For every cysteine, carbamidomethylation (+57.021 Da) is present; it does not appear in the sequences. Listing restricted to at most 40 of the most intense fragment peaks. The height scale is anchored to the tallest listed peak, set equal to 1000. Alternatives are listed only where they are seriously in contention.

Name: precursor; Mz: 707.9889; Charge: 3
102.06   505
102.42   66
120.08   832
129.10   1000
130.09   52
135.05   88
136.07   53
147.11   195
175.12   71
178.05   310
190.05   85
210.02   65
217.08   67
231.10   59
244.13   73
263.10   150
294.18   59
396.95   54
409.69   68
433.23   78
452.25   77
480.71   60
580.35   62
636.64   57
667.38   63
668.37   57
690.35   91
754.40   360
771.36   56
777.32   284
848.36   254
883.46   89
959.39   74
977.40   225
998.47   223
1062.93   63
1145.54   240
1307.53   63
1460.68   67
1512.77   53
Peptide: KDTESTDAEFDESSKTGFK (0.99)
Modified residues: none
Formula: C89H136N22O38
Error: +3.0 ppm
Cleavages seen: 13 of 18
From protein: Cylicin-1 (CYLC1, P35663)
Position in protein: 515-533
Species: Homo sapiens
Neutral mass: 2120.945 Da
Residues whose order the peaks leave open: K1-D2, T3-T6, T16-G17
Annotation:
102.06   505 (E immonium)
102.42   66 (none)
120.08   832 (F immonium)
129.10   1000 (y1-H2O)
130.09   52 (y1-NH3)
135.05   88 (none)
136.07   53 (none)
147.11   195 (y1)
175.12   71 (none)
178.05   310 (none)
190.05   85 (none)
210.02   65 (none)
217.08   67 (int(DT))
231.10   59 (int(TE))
244.13   73 (b2)
263.10   150 (int(FD))
294.18   59 (y2)
396.95   54 (none)
409.69   68 (none)
433.23   78 (y8-H2O²⁺)
452.25   77 (y4)
480.71   60 (none)
580.35   62 (y5)
636.64   57 (none)
667.38   63 (y6)
668.37   57 (none)
690.35   91 (none)
754.40   360 (y7)
771.36   56 (none)
777.32   284 (b7)
848.36   254 (b8)
883.46   89 (y8)
959.39   74 (b9-H2O)
977.40   225 (b9)
998.47   223 (y9)
1062.93   63 (none)
1145.54   240 (y10)
1307.53   63 (none)
1460.68   67 (y13)
1512.77   53 (none)

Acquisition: Sample: Homo sapiens. Experimental condition: material: ejaculated spermatozoa. Proteolysis was carried out with trypsin. The technique used to fragment the peptides was HCD.